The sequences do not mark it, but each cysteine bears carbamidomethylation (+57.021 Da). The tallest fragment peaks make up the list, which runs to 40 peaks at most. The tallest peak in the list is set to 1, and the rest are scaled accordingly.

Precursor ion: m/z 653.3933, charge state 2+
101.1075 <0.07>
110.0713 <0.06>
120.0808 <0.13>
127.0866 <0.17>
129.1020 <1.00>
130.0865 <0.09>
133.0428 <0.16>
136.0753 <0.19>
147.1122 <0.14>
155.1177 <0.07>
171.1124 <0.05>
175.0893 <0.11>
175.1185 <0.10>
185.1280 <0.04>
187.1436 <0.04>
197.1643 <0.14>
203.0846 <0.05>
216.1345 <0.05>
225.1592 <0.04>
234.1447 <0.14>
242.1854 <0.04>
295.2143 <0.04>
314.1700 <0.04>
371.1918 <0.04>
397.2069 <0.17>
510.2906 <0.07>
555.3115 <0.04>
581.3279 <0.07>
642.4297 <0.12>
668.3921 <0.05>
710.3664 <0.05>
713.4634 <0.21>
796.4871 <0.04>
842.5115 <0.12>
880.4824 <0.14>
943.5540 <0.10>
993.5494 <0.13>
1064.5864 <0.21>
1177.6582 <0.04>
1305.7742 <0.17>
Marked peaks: no assignments
Top candidate: none found

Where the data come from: Sample organism: Saccharomycopsis capsularis. The sample: strain: NRRL Y-17639; genotype: tRNA-Leu(CAG) deletion; material: cells; treatment: sporulation condition; medium: YM agar; time: 24 days at 25 °C. The digestion used trypsin. Mass spectrometer used: Q Exactive. Peaks come from MaxQuant's processed lists, in which most multiply charged fragments are given as 1+.